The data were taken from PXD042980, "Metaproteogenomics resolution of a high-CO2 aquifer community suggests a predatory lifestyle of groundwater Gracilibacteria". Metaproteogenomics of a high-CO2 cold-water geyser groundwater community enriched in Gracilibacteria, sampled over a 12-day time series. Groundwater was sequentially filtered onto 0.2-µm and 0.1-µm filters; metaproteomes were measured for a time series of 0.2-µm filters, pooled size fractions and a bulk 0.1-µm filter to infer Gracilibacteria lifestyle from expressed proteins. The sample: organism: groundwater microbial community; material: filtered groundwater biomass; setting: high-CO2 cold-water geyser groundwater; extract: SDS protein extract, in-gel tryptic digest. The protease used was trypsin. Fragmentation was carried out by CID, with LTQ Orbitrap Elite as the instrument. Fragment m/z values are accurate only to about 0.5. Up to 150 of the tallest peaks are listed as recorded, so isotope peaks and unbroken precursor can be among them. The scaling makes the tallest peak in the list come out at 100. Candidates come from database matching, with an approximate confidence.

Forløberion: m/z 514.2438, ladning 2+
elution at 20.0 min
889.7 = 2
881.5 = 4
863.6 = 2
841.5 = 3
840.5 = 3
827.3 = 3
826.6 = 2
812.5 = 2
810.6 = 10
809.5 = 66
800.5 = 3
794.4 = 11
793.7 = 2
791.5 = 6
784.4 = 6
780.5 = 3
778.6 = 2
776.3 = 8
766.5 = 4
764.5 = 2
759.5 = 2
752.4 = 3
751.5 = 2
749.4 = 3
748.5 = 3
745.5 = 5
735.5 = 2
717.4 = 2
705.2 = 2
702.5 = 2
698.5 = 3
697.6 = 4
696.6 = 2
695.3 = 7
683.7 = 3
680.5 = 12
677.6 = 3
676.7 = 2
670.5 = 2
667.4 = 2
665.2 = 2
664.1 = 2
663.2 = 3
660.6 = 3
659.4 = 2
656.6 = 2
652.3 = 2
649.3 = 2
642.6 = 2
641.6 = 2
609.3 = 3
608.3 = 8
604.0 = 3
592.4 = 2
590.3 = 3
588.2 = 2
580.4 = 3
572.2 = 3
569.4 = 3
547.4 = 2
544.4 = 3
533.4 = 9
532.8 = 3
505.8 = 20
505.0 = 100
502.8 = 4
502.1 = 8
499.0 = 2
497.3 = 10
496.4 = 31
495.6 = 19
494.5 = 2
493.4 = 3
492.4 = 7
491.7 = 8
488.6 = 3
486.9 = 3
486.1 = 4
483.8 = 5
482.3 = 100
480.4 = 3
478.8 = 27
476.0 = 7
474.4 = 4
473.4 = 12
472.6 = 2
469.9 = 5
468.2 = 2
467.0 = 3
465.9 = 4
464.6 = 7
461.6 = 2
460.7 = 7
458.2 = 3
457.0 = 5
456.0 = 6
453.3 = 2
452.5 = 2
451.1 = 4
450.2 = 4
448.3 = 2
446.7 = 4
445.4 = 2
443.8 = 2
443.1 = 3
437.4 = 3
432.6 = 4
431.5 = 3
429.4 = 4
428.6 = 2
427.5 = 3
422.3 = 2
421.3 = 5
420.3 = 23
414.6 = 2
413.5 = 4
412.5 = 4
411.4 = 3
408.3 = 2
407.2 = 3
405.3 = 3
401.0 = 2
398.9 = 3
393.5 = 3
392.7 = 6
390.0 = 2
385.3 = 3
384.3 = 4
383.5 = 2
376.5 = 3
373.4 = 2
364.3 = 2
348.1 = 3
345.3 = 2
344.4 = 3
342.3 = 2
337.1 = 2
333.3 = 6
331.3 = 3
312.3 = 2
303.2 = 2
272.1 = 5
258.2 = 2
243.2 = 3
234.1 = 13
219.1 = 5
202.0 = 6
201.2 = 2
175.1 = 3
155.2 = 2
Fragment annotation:
234.1: y2 +SK
333.3: y3 +V
420.3: y4 +S
533.4: y5 +I
680.5: y6 +M(+15.99)
809.5: y7 +E
478.8: y8(2+) +M(+15.99)
348.1: b3 +AM(+15.99)E
608.3: b5 +M(+15.99)I
695.3: b6 +S
794.4: b7 +V
590.3: b5-H2O
776.3: b7-H2O
505.0: parent-H2O(2+)
421.3: y4+i
609.3: b5+i
810.6: y7+i
Peptide call: AM(+15.99)EM(+15.99)ISVSK
Est. probability: 0.99
Formula: C41H74N10O16S2
Calculated mass: 1026.4726 Da
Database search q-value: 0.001
Observed mass: 1026.473 Da
Stretches of unproven order: S8-K9